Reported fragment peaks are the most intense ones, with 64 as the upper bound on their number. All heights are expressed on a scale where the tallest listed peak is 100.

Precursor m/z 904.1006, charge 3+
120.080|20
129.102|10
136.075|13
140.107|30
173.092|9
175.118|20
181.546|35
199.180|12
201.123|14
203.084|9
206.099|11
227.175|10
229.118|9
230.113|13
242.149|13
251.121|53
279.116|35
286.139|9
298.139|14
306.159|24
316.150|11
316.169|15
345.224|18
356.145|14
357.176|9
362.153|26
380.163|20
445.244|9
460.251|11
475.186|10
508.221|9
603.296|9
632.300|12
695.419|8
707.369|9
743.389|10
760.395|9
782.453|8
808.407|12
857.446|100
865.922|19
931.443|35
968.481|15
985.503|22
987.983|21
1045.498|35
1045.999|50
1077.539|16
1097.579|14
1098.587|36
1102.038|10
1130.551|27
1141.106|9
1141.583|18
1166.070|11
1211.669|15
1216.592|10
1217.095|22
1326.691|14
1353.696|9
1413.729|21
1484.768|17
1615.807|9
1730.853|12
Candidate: MFTAGIDLMDMASDILQPKGDDVAR
How sure: 0.99
Modified residues: none
Formula: C115H188N30O39S3
Monoisotopic mass: 2709.2812 Da
Precursor error: -0.5 ppm
Share of listed intensity explained: 77%
Taxon: Homo sapiens
Order taken from the database: M1-F2, G20-D21, V23-A24
Matched peaks:
120.080	imm(F)
173.092	int(TA)
175.118	y1
199.180	int(IL-CO)
201.123	int(ID-CO)
203.084	int(MA)
227.175	int(IL)
229.118	int(ID)
230.113	int(TAG)
242.149	int(LQ)
251.121	a2
279.116	b2
286.139	int(GID)
298.139	int(SDI-H2O)
316.150	int(SDI)
345.224	y3
357.176	int(AGID)
362.153	b3-H2O
380.163	b3
460.251	y4
475.186	int(DLMD)
508.221	b5
603.296	b6-H2O
632.300	y6
707.369	y13 2+
760.395	y7
808.407	y15 2+
857.446	y8
865.922	y16 2+
931.443	y17 2+
968.481	y9-NH3
985.503	y9
987.983	y18 2+
1045.498	y19 2+
1045.999	y19 2+ 13C
1098.587	y10
1102.038	y20 2+
1130.551	y21 2+
1166.070	y22 2+
1211.669	y11
1216.592	y23 2+
1217.095	y23 2+ 13C
1326.691	y12
1413.729	y13
1484.768	y14
1615.807	y15

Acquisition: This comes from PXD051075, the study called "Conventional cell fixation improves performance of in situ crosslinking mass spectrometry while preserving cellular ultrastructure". Species listed for the study: Escherichia coli and Homo sapiens. The sample: strain: A549; material: cells; treatment: 4% formaldehyde fixation; dose: 1 mM labeling reagent; time: 30 min labeling; medium: Ham's F-12K with 10% FBS. enzyme=trypsin. Instrument = Orbitrap Eclipse; fragmentation = HCD.